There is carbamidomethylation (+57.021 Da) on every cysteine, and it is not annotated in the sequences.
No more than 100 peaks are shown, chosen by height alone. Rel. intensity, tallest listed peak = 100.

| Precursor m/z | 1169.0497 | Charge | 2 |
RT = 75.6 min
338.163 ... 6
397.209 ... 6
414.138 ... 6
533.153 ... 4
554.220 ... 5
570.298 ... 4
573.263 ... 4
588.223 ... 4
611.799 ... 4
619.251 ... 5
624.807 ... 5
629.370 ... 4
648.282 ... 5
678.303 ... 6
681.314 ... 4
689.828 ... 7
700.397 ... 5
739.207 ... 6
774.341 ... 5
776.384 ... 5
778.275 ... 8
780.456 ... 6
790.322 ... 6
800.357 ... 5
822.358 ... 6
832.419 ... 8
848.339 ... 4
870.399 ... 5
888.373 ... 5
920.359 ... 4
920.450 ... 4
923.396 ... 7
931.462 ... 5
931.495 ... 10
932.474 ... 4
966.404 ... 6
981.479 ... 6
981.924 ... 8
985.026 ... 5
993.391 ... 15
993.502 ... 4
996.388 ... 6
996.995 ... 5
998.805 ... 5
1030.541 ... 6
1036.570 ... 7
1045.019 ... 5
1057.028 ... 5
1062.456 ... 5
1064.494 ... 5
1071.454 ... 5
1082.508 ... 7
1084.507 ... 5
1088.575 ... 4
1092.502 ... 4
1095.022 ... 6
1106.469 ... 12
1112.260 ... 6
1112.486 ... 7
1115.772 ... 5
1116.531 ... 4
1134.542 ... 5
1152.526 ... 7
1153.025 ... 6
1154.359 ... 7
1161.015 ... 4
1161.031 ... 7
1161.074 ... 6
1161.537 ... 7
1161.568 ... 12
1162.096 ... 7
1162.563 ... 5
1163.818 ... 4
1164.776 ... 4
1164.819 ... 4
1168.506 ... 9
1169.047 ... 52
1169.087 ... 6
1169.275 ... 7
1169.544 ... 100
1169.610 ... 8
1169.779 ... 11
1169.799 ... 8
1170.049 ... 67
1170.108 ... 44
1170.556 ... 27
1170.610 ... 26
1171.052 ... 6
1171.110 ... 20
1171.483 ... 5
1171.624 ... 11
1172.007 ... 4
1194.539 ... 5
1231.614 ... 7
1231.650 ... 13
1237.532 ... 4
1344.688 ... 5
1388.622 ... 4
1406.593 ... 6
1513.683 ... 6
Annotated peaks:
- 832.419: y7+
- 931.495: y8+
- 1030.541: y9+
- 1231.614: y12+
- 1344.688: y13+
- 993.391: b8+
- 1106.469: b9+
- 1406.593: b13+
- 1045.019: y19-NH3++
- 1388.622: b13-H2O+
- 1169.047: precursor++
- 1169.544: precursor++ iso1
Potential peptides:
1. ACQVCSTWIGSGVVSDLNDLR (probable)
Modifications: only the fixed ones; Formula: C97H157N29O34S2; Error: -1.7 ppm; Cleavages seen: 5 of 20; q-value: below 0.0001; From protein: HEAT repeat-containing protein 5B (HEATR5B, Q9P2D3); Location: 1366-1386; Precursor neutral mass: 2336.085 Da

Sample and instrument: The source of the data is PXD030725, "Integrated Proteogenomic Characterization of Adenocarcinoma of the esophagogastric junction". The sample material stems from Homo sapiens. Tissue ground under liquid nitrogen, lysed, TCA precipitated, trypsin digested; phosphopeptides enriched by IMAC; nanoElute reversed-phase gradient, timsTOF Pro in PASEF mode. Conditions of this sample: material: esophagogastric junction tissue. Digestion was done with trypsin.